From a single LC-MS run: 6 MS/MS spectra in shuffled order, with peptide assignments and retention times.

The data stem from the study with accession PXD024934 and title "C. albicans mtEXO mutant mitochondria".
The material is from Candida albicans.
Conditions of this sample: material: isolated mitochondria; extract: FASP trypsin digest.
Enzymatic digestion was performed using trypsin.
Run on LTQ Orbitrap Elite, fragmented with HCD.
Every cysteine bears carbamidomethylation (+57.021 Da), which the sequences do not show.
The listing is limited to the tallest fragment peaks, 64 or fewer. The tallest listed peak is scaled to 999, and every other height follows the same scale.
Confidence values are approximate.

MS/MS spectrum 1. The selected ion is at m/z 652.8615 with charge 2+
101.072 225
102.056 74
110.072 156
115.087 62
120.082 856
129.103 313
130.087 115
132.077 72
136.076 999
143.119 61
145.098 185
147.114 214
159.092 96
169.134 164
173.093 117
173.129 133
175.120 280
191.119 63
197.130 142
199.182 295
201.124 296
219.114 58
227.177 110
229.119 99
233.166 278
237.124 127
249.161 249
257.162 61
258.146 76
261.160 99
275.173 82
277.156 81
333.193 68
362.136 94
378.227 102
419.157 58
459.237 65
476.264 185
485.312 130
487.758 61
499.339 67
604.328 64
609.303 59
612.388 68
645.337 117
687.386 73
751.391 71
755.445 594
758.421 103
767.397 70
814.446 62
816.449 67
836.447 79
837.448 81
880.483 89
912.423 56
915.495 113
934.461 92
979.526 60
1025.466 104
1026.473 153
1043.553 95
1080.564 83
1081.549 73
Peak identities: 147.114 [y1], 275.173 [y2], 604.328 [y5], 767.397 [y6], 880.483 [y7], 229.119 [b2], 129.103 [y1-H2O], 130.087 [y1-NH3], 257.162 [y2-H2O], 258.146 [y2-NH3], 201.124 [a2], 101.072 [imm. Q], 102.056 [imm. E], 136.076 [imm. Y]
Leading candidate: LDPVIYESIQK
Probability: 99%
Other candidates: none close
RT: 79.1 min

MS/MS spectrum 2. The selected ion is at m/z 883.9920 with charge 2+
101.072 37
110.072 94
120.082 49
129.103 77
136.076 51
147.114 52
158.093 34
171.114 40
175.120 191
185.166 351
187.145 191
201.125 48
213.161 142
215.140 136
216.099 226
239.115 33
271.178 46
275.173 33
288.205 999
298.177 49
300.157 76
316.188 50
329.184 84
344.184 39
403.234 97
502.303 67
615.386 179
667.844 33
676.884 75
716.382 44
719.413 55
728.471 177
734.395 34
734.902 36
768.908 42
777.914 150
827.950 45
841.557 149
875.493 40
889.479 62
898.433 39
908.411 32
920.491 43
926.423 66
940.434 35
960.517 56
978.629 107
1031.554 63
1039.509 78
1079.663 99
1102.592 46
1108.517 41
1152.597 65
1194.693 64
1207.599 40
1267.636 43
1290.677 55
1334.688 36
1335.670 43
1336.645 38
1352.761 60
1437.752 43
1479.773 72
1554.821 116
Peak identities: 175.120 [y1], 288.205 [y2], 403.234 [y3], 502.303 [y4], 615.386 [y5], 728.471 [y6], 841.557 [y7], 1079.663 [y9], 1194.693 [y10], 1352.761 [y12], 676.884 [y12++], 734.395 [y13++], 1554.821 [y14], 777.914 [y14++], 213.161 [b2], 926.423 [b9], 1039.509 [b10], 1152.597 [b11], 1479.773 [b14], 158.093 [y1-NH3], 271.178 [y2-NH3], 768.908 [y14-H2O++], 908.411 [b9-H2O], 185.166 [a2], 898.433 [a9], 239.115 [int. TH], 110.072 [imm. H], 734.902 [y13++ isotope]
Leading candidate: LVSDGTDTHLILVDLR
Probability: 99%
Other candidates: none close
RT: 105.1 min

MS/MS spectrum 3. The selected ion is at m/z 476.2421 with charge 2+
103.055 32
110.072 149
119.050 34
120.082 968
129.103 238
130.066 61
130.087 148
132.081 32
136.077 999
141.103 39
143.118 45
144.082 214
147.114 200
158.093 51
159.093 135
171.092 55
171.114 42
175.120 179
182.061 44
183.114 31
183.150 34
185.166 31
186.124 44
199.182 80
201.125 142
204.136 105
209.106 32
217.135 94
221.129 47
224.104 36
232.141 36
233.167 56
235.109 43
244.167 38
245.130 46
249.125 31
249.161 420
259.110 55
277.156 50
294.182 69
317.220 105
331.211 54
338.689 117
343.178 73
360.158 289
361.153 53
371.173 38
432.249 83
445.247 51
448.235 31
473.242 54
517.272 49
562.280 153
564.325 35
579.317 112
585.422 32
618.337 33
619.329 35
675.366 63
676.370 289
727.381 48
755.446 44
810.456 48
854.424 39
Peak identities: 175.120 [y1], 448.235 [y3], 562.280 [y4], 675.366 [y5], 158.093 [y1-NH3], 259.110 [b2-H2O], 249.125 [a2], 120.082 [imm. F]
Leading candidate: [Acetyl]-SFINICR
Probability: 98%
Other candidates: none close
RT: 101.1 min

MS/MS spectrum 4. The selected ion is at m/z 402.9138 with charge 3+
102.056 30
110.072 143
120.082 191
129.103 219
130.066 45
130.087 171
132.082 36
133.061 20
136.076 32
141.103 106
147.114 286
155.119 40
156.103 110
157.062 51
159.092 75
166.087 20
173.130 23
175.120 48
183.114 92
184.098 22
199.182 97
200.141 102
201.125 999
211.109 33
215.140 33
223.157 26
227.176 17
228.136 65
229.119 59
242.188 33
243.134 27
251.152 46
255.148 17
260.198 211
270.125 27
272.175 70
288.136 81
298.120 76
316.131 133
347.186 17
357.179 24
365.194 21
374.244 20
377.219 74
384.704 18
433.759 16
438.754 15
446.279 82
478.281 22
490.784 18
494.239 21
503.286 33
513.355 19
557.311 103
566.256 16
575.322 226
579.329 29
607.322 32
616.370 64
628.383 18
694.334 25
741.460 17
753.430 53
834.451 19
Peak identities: 147.114 [y1], 260.198 [y2], 374.244 [y3], 503.286 [y4], 616.370 [y5], 753.430 [y6], 377.219 [y6++], 433.759 [y7++], 490.784 [y8++], 227.176 [b2], 129.103 [y1-H2O], 130.087 [y1-NH3], 242.188 [y2-H2O], 199.182 [a2], 357.179 [int. LEN], 365.194 [int. NLH], 478.281 [int. LNLH], 494.239 [int. HLEN], 102.056 [imm. E], 110.072 [imm. H]
Leading candidate: LLNLHLENLK
Probability: 99%
Other candidates: none close
RT: 86.5 min

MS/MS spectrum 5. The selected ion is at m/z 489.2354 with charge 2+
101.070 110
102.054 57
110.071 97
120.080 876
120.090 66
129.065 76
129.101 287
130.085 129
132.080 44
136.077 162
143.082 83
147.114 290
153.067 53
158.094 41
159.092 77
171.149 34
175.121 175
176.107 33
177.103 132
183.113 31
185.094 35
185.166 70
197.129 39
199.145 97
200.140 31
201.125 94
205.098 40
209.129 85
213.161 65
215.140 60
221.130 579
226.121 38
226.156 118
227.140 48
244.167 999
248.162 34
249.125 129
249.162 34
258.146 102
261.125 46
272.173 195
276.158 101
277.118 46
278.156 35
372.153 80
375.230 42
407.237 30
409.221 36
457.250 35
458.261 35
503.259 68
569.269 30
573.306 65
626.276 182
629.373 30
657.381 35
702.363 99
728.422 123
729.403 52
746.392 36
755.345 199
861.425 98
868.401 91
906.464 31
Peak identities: 147.114 [y1], 244.167 [y2], 458.261 [y4], 129.065 [b2], 129.101 [y1-H2O], 130.085 [y1-NH3], 226.156 [y2-H2O], 227.140 [y2-NH3], 101.070 [a2], 102.054 [imm. E], 120.080 [imm. F]
Leading candidate: AGFEDVDPK
Probability: 95%
Other candidates: none close
RT: 45.5 min

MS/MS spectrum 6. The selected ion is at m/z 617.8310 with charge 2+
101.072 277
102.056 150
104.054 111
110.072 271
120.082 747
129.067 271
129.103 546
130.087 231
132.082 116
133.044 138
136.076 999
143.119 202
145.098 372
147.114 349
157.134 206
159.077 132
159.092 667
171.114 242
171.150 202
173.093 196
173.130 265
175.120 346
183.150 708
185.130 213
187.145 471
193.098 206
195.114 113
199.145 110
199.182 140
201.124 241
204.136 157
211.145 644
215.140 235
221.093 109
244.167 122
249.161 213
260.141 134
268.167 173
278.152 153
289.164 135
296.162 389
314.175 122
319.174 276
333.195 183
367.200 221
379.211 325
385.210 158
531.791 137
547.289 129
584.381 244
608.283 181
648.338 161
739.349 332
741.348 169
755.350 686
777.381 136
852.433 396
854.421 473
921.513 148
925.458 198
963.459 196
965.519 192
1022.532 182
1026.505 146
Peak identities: 147.114 [y1], 333.195 [y2], 739.349 [y6], 852.433 [y7], 965.519 [y8], 531.791 [y9++], 173.093 [b2], 129.103 [y1-H2O], 130.087 [y1-NH3], 145.098 [a2], 104.054 [imm. M], 159.092 [imm. W]
Leading candidate: TAPLISTSMWK
Probability: 99%
Other candidates: none close
RT: 96.2 min